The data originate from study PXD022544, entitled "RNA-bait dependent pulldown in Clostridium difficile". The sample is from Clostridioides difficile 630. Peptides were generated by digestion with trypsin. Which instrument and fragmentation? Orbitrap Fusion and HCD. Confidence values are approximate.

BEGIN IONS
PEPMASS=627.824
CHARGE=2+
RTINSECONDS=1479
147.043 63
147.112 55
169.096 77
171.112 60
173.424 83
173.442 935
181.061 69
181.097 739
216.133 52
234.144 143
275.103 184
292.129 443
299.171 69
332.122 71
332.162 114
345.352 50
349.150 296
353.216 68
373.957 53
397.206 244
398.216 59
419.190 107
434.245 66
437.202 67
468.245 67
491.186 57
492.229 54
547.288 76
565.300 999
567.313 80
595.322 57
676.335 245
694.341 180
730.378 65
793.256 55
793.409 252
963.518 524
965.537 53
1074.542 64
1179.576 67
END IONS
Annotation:
147.11  y1
234.14  y2
397.21  y3
468.25  y4
565.30  y5
694.34  y6
793.41  y7
963.52  y9
292.13  b2
349.15  b3
216.13  y2-H2O
547.29  y5-H2O
676.34  y6-H2O
1074.54  y10-NH3
275.10  b2-NH3
332.12  b3-NH3
169.10  internal PA
171.11  internal GL
299.17  internal QGL
332.16  internal PAY
419.19  internal PAYS
Putative IDs:
- YQGLVEPAYSK | almost certain, 99%
Chemical formula: C58H87N13O18 | Calculated monoisotopic mass: 1253.6292 Da | Bond coverage: 9 of 10 | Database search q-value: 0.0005 | Precursor neutral mass: 1253.633 Da